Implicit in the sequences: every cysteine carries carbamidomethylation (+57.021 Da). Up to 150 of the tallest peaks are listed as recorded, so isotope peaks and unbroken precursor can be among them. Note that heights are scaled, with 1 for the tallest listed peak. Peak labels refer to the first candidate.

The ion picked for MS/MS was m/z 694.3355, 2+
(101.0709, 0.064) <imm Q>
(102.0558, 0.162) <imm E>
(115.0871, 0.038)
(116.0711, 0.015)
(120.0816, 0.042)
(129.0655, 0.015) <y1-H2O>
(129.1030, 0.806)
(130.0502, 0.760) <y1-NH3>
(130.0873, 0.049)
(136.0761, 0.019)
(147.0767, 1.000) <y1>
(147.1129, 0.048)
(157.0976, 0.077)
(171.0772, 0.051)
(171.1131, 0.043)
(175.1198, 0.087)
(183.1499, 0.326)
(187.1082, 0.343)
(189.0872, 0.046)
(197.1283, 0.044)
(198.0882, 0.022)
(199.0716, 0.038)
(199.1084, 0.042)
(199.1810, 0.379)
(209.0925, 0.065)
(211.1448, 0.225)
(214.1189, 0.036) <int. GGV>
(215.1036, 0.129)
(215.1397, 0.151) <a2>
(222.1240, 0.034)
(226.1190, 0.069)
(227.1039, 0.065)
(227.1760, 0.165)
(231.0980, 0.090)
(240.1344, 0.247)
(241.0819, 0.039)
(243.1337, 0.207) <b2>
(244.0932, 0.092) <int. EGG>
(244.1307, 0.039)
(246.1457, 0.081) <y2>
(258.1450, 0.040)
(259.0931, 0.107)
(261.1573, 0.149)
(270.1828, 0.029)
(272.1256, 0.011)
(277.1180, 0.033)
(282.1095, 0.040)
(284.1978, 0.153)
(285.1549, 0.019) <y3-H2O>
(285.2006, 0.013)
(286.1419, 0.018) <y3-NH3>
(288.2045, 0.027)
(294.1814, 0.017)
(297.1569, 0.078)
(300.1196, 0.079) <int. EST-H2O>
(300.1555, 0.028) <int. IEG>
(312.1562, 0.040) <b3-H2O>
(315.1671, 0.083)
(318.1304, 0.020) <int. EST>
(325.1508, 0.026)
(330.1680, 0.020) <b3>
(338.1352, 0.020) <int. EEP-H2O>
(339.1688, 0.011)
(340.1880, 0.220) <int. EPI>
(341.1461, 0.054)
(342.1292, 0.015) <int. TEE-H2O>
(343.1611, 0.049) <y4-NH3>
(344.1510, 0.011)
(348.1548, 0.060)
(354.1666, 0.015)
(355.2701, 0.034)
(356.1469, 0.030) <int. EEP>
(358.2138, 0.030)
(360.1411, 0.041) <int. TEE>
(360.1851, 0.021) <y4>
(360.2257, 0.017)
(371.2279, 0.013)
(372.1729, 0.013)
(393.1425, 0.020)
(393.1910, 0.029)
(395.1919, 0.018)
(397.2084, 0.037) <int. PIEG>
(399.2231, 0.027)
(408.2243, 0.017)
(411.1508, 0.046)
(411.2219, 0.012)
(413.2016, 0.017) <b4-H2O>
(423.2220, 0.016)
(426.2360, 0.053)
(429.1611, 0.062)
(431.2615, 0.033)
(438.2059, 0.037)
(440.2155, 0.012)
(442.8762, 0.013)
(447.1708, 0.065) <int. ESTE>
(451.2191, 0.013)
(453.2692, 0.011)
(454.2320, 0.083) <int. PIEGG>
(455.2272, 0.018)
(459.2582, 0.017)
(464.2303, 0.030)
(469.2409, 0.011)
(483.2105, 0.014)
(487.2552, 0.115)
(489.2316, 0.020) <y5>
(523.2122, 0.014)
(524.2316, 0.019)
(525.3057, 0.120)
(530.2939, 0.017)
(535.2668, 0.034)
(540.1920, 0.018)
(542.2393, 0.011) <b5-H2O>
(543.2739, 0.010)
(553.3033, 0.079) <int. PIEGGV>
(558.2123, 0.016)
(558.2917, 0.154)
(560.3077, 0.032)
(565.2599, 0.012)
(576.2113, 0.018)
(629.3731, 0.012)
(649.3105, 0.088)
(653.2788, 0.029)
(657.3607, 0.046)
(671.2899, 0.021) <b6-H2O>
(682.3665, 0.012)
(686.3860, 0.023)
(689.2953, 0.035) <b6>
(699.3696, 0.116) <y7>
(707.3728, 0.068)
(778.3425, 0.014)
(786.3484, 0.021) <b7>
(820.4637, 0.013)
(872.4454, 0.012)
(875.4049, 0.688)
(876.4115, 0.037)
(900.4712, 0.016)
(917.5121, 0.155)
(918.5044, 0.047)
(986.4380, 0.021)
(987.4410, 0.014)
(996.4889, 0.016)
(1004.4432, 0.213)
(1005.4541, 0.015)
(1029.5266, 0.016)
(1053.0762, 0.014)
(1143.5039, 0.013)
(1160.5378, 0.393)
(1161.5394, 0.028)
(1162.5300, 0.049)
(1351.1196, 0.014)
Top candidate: IESTEEPIEGGVQ (confidence 99%)
Chemical formula: C58H94N14O25
Monoisotopic mass: 1386.6515 Da
Mass error: +3.6 ppm
Intensity explained: 32%
Bond coverage: 8 of 12
Order taken from the database: I1-E2, T4-E6
Probable second peptide in the scan: IIGVEPENAASMR [z=2] - 175.12 = y1, 227.18 = b2, 284.20 = b3, 393.19 = y3, 464.23 = y4, 535.27 = y5, 649.31 = y6, 875.40 = y8, 1004.44 = y9, 1160.54 = y11

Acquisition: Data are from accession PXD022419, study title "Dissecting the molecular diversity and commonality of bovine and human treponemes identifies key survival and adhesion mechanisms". Conditions of this sample: material: cell pellet. Enzyme: trypsin. The instrument was Q Exactive.